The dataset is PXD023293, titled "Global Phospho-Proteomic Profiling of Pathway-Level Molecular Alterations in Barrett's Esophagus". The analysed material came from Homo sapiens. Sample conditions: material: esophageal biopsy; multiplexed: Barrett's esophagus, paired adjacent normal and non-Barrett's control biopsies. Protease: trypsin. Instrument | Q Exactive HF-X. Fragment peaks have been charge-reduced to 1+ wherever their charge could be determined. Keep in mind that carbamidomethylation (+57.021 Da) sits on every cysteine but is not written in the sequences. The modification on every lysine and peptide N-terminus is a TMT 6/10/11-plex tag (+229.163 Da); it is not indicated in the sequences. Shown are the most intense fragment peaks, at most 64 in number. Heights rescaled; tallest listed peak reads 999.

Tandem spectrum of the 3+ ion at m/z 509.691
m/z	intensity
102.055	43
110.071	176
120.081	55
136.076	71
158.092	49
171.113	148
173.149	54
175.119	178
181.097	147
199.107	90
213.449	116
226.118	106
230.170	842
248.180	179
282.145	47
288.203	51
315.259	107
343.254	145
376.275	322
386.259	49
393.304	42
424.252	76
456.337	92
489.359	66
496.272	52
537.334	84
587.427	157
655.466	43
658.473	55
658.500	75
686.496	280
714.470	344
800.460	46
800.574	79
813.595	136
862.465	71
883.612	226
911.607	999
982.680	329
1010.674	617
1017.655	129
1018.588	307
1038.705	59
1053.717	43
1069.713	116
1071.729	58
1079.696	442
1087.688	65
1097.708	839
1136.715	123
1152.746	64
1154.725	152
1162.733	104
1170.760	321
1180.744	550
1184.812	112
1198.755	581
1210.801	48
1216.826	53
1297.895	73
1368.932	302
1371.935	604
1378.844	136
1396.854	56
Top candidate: ILKPQLK [0.90]
Modifications: only the fixed ones | Elemental formula: C64[13C]12H134N13[15N]3O15 | Share of listed intensity explained: 19% | Bonds covered: 5 of 6 | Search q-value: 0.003 | Neutral mass: 1526.051 Da | Stretches of unproven order: P4-Q5
Identified fragments: 230.17 intact tag; 714.47 y4; 376.28 y1; 343.25 b1; 813.60 b3; 1184.81 y6; 315.26 a1; 456.34 b2; 489.36 y2; 1038.71 b5; 1071.73 y5